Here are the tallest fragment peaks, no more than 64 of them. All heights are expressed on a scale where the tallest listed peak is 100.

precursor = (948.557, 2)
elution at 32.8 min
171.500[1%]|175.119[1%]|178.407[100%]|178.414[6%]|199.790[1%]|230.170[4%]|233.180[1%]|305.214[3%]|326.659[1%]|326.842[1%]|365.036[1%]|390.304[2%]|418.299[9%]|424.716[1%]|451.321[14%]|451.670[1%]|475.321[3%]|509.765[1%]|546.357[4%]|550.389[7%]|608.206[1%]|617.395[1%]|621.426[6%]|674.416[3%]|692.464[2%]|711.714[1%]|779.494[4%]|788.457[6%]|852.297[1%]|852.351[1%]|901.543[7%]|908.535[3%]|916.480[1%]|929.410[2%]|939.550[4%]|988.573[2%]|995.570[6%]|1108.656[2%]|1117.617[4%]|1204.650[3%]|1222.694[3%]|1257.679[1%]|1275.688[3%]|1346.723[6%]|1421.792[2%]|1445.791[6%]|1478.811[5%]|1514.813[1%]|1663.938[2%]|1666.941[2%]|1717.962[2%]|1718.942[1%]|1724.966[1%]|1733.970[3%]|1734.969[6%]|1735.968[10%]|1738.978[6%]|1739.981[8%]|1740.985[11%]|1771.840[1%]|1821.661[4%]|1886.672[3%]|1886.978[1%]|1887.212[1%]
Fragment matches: 305.214: intact tag, 390.304: a1+, 418.299: b1+, 451.321: y1+, 475.321: b2+, 546.357: b3+, 550.389: y2+, 621.426: y3+, 674.416: b4+, 692.464: y4+, 779.494: y5+, 788.457: b5+, 901.543: b6+, 908.535: y6+, 939.550: precursor-H2O++, 988.573: b7+, 995.570: y7+, 1108.656: y8+, 1117.617: b8+, 1204.650: b9+, 1222.694: y9+, 1257.679: b10-H2O+, 1275.688: b10+, 1346.723: b11+, 1421.792: y11+, 1445.791: b12+, 1478.811: y12+
Interpretation: [+304.2071]-LGAQNLSESAAVK[+304.2071]
Estimated probability: 0.99
Mods: a TMTpro tag on the N-terminus and a TMTpro tag on K13
Formula: C70[13C]14H144N18[15N]4O26
Calculated monoisotopic mass: 1895.0973 Da
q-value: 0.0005
Protein: Parkinson disease protein 7 (PARK7, Q99497)
Taxon: Homo sapiens
Measured neutral mass: 1895.099 Da
Order not shown by the fragments: none

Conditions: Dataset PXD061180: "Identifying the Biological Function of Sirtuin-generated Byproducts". Sample source (organism): Homo sapiens. Recorded for this sample: strain: HCT116; material: cell lysate; extract: soluble fraction after 48-58 °C heat gradient; multiplexed treatments: water control, O-acetyl-ADP-ribose, ADP-ribose, nicotinamide, NAD, AMP (1 mM each). Digestion enzyme: trypsin. Spectra were acquired by HCD fragmentation; the instrument was Orbitrap Fusion Lumos.